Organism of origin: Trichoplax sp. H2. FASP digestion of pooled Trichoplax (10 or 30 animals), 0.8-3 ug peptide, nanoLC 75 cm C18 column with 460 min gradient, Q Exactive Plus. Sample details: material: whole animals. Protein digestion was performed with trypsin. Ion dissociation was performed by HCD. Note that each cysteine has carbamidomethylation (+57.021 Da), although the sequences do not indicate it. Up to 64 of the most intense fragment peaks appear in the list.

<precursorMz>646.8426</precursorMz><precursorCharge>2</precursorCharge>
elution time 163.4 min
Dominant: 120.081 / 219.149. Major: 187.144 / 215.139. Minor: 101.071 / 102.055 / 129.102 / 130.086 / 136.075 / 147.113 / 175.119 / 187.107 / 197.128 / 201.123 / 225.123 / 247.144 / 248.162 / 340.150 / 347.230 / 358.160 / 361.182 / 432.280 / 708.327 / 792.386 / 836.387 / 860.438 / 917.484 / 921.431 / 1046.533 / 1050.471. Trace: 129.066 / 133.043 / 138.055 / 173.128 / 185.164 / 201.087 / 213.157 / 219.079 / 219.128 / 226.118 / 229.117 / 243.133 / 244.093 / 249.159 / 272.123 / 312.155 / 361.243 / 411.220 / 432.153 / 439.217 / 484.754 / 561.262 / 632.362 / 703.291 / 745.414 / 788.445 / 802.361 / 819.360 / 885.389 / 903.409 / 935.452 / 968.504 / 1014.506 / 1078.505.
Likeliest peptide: FVEENDLVTVK, probability 98%
Modifications: none
Share of listed intensity explained: 40%
Bond coverage: 5 of 10
Peak assignments: y1 (147.113); y3 (347.230); y7 (788.445); y8 (917.484); y9 (1046.533); b2 (247.144); y1-H2O (129.102); y1-NH3 (130.086); a2 (219.149); int VEE-H2O (340.150); int VEE (358.160); imm E (102.055); imm F (120.081)